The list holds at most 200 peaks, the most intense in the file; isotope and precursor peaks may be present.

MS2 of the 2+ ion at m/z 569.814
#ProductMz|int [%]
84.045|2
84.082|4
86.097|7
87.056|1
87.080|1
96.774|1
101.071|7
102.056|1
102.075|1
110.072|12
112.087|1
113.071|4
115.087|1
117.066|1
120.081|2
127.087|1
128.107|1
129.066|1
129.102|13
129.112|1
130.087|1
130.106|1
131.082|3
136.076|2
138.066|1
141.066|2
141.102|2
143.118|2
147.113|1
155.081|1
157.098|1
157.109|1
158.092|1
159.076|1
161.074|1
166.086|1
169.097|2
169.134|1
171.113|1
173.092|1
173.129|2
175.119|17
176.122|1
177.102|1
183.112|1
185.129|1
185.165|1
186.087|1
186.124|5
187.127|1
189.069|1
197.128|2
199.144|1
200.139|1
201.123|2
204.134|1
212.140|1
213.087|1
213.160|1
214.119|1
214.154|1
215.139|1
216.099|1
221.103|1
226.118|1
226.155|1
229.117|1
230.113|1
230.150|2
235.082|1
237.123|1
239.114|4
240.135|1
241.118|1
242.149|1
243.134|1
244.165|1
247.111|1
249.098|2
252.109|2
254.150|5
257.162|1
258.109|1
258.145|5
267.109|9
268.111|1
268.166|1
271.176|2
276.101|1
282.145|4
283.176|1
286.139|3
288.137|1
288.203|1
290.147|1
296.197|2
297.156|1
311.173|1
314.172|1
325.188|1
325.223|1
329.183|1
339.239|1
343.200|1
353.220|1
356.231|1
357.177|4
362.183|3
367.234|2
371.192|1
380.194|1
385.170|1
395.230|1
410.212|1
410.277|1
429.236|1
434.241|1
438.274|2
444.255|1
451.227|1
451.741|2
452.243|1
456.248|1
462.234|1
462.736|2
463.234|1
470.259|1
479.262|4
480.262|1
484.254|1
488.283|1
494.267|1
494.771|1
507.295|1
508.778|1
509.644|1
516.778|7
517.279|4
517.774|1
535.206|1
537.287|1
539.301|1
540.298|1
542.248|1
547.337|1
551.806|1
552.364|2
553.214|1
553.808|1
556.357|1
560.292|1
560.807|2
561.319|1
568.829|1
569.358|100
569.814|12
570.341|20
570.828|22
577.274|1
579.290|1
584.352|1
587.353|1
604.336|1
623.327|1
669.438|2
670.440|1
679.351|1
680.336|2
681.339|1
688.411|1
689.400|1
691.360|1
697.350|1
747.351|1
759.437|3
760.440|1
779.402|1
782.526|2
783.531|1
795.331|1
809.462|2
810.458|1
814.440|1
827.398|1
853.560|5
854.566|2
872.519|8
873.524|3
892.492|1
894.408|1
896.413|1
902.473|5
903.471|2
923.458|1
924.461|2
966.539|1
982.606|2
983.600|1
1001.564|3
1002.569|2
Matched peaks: 175.119 y1 +R | 290.147 y2 +D | 488.283 y4 +VV | 587.353 y5 +V | 759.437 y7 +AT | 872.519 y8 +L | 1001.564 y9 +E | 267.109 b2 +HE | 380.194 b3 +L | 451.227 b4 +A | 157.109 y1-18 | 158.092 y1-17 | 249.098 b2-18 | 362.183 b3-18 | 239.114 a2 | 560.807 precursor-18^2+ | 569.814 precursor^2+ | 314.172 internal ELA | 84.045 E-18 immonium | 86.097 L/I immonium | 102.056 E immonium | 110.072 H immonium | 112.087 R-17 immonium | 129.112 R immonium | 176.122 y1 13C | 268.111 b2 13C | 760.440 y7 13C | 873.524 y8 13C | 1002.569 y9 13C
Best match: HELATVVVDR
Confidence: very high, 99%
Chemical formula: C49H83N15O16
Calculated monoisotopic mass: 1137.6142 Da
Share of listed intensity explained: 22%
Bonds covered: 8 of 9
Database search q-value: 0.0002
Residues whose order the peaks leave open: none

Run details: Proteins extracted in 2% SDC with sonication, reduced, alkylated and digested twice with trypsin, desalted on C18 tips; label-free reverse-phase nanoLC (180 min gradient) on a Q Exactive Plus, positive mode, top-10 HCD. Experimental condition: organism: Synechococcus; treatment: cyanophage infection. enzyme=trypsin. Fragment ions were generated by HCD.